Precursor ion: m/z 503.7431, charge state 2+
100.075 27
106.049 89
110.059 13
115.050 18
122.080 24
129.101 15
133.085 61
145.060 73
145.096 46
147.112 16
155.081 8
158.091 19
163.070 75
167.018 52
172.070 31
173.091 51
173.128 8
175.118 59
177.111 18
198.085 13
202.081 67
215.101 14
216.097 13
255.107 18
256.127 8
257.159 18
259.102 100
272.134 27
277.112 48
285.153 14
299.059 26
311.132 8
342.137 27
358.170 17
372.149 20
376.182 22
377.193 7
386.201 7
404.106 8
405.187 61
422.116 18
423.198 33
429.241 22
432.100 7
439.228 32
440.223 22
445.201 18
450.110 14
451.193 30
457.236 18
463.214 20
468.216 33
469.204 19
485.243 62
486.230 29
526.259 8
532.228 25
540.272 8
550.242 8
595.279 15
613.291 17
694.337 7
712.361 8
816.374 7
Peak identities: 106.049 [y1 +S], 163.070 [y2 +G], 277.112 [y4 +GG], 376.182 [y5 +V], 463.214 [y6 +S], 550.242 [y7 +S], 173.091 [b2 +AT], 457.236 [b6], 145.060 [y2-H2O], 202.081 [y3-H2O], 259.102 [y4-H2O], 358.170 [y5-H2O], 445.201 [y6-H2O], 532.228 [y7-H2O], 816.374 [y11-H2O], 155.081 [b2-H2O], 439.228 [b6-H2O], 526.259 [b7-H2O], 613.291 [b8-H2O], 712.361 [b9-H2O], 145.096 [a2], 429.241 [a6], 115.050 [internal GG], 172.070 [internal GGG], 198.085 [internal TGG-H2O], 216.097 [internal TGG], 285.153 [internal GGGL]
Interpretation: ATGGGLSSVGGGS
ID confidence: 99%
Error: -1.0 ppm
Matched intensity: 50%
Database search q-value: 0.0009
Organism: Homo sapiens
Observed mass: 1005.472 Da
Termini: one end was not made by the enzyme
Order not shown by the fragments: A1-T2, G3-L6

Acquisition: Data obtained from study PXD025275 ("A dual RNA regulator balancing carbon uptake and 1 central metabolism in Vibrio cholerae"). Species of origin: Vibrio cholerae O1 biovar El Tor str. N16961. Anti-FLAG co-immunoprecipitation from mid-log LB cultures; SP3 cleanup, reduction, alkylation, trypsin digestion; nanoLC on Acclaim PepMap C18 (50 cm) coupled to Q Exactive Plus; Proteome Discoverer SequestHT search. Sample conditions: material: cell lysate immunoprecipitate; genotype: wild type with empty vector control; treatment: anti-FLAG pull-down; medium: LB; time: mid-log phase. Protease used: trypsin. Instrument and fragmentation method: Q Exactive Plus, HCD.